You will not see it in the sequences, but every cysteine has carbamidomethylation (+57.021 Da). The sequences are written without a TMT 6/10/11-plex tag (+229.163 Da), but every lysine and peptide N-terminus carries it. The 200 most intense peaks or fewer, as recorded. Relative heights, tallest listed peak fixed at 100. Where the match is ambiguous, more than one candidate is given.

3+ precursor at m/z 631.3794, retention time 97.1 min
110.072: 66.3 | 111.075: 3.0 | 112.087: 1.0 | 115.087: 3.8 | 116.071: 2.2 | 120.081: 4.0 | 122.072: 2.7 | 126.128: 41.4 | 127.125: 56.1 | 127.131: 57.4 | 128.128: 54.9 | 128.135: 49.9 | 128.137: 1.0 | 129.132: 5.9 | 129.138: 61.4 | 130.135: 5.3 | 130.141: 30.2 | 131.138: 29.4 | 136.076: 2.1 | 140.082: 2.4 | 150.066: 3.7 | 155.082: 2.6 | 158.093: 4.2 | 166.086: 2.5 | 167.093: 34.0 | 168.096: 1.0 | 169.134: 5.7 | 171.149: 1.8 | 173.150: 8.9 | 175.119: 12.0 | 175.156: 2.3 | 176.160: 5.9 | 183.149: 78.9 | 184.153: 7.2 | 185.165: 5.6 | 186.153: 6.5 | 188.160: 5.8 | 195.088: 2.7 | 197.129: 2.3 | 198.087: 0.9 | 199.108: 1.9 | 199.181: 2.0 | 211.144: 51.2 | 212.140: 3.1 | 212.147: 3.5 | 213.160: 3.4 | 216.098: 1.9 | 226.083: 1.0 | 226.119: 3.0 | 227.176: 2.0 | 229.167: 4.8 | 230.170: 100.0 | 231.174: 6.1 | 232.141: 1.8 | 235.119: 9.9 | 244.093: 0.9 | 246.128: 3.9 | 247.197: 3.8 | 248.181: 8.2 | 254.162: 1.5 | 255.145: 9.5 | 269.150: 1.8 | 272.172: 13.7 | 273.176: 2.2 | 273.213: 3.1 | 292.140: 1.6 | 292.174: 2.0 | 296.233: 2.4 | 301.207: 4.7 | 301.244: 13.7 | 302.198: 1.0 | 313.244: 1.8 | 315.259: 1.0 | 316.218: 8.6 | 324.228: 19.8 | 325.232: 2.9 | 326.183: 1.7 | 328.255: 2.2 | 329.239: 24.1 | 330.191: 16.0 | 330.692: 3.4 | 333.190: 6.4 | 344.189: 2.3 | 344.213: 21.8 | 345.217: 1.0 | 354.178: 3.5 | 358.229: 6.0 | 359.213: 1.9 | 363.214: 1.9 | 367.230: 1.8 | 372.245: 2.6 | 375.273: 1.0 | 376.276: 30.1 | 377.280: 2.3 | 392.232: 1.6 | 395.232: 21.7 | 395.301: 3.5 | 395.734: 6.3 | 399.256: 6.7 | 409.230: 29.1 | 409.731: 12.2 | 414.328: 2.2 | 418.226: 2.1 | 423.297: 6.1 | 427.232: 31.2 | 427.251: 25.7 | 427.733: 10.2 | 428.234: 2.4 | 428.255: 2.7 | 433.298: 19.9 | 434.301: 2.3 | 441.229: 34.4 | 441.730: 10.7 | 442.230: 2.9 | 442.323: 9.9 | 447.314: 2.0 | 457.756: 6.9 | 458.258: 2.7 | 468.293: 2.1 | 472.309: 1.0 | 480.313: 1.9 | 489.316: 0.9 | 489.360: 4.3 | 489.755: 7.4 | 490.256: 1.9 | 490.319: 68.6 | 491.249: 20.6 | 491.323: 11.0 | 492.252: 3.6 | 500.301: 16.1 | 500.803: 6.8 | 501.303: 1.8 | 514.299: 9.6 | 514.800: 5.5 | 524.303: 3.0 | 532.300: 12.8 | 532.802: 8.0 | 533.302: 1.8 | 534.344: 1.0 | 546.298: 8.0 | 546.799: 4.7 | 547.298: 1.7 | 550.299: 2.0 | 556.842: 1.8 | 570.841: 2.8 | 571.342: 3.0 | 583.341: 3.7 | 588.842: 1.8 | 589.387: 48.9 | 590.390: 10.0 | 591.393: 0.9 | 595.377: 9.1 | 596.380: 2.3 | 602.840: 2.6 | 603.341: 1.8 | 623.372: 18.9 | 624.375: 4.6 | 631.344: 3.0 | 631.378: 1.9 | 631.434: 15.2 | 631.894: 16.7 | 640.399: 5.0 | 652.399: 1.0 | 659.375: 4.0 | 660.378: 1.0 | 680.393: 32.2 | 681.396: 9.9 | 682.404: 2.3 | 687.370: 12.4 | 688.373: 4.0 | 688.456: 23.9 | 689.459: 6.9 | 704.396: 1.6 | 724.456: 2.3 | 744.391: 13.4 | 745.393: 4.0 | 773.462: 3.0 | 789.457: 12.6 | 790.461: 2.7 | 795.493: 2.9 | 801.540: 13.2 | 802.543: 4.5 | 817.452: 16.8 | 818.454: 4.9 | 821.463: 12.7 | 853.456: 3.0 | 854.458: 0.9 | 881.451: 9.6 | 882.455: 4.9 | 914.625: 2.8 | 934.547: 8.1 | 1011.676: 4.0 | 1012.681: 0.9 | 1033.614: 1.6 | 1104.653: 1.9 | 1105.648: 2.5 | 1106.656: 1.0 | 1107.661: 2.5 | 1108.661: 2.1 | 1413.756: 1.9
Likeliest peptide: NM(+15.99)PVGHPIIVVGGK
ID confidence: confident, 99%
Modifications: oxidation on M2; Chemical formula: C80[13C]8H148N20[15N]2O21S; Mass error: +2.3 ppm; Matched intensity: 59%; Protein match: Sodium/calcium exchanger membrane region domain-containing protein (EMIHUDRAFT_354606, R1ET64); Protein positions: 216-229
What each peak is: 110.072 (immonium H), 111.075 (immonium H iso1), 126.128 (reporter ion), 127.125 (reporter ion), 127.131 (reporter ion), 128.128 (reporter ion), 128.135 (reporter ion), 128.137 (reporter ion), 129.132 (reporter ion), 129.138 (reporter ion), 130.135 (reporter ion), 130.141 (reporter ion), 131.138 (reporter ion), 230.170 (cleaved tag), 231.174 (cleaved tag iso1), 292.140 (int. GHP), 316.218 (a1+), 324.228 (int. PII), 325.232 (int. PII iso1), 344.213 (b1+), 345.217 (b1+ iso1), 376.276 (y1+), 377.280 (y1+ iso1), 423.297 (int. PIIV), 427.251 (b2-CH4SO+), 428.255 (b2-CH4SO+ iso1), 433.298 (y2+), 434.301 (y2+ iso1), 441.229 (b6++), 441.730 (b6++ iso1), 442.230 (b6++ iso2), 472.309 (y3-H2O+), 489.755 (b7++), 490.256 (b7++ iso1), 490.319 (y3+), 491.249 (b2+), 491.323 (y3+ iso1), 492.252 (b2+ iso1), 524.303 (b3-CH4SO+), 546.298 (b8++), 546.799 (b8++ iso1), 547.298 (b8++ iso2), 589.387 (y4+), 590.390 (y4+ iso1), 591.393 (y4+ iso2), 602.840 (b9++), 603.341 (b9++ iso1), 623.372 (b4-CH4SO+), 624.375 (b4-CH4SO+ iso1), 631.378 (precursor+++), 659.375 (a4+), 660.378 (a4+ iso1), 680.393 (b5-CH4SO+), 681.396 (b5-CH4SO+ iso1), 682.404 (b5-CH4SO+ iso2), 687.370 (b4+), 688.373 (b4+ iso1), 688.456 (y5+), 689.459 (y5+ iso1), 744.391 (b5+), 745.393 (b5+ iso1), 801.540 (y6+), 802.543 (y6+ iso1), 817.452 (b6-CH4SO+), 818.454 (b6-CH4SO+ iso1), 853.456 (a6+), 854.458 (a6+ iso1), 881.451 (b6+), 882.455 (b6+ iso1), 914.625 (y7+), 1011.676 (y8+), 1012.681 (y8+ iso1)

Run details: This one is from Emiliania huxleyi. Protease for the digest: trypsin. Instrument = Q Exactive HF; fragmentation = HCD.